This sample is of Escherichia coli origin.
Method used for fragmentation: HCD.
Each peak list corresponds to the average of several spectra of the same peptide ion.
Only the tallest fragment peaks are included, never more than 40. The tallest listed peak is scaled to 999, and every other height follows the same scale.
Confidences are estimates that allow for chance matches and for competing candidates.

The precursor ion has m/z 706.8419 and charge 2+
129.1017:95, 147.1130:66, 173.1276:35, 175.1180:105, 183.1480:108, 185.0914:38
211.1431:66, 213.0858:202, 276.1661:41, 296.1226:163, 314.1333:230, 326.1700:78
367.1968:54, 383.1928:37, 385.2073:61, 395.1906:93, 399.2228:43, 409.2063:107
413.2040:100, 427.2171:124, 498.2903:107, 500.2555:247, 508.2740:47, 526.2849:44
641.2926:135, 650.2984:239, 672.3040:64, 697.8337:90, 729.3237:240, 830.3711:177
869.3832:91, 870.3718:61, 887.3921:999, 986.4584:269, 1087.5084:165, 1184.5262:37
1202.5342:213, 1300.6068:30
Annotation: 175.1180: y1 +R; 276.1661: y2 +T; 500.2555: y4 +SH; 672.3040: y6 +GD; 729.3237: y7 +G; 830.3711: y8 +T; 887.3921: y9 +G; 986.4584: y10 +V; 1087.5084: y11 +T; 1202.5342: y12 +D; 650.2984: y13^2+ +P; 211.1431: b2 +LP; 326.1700: b3 +D; 427.2171: b4 +T; 526.2849: b5 +V; 869.3832: y9-H2O; 870.3718: y9-NH3; 1184.5262: y12-H2O; 641.2926: y13-H2O^2+; 409.2063: b4-H2O; 508.2740: b5-H2O; 183.1480: a2; 399.2228: a4; 498.2903: a5; 697.8337: p-H2O^2+; 185.0914: internal PD-CO; 213.0858: internal PD; 296.1226: internal PDT-H2O; 314.1333: internal PDT; 413.2040: internal PDTV
Candidate peptides:
1) LPDTVGTGGDSHTR, probability 99%
Mods: none; Theoretical neutral mass: 1411.6692 Da; Intensity explained: 91%; Stretches of unproven order: G9-D10, S11-H12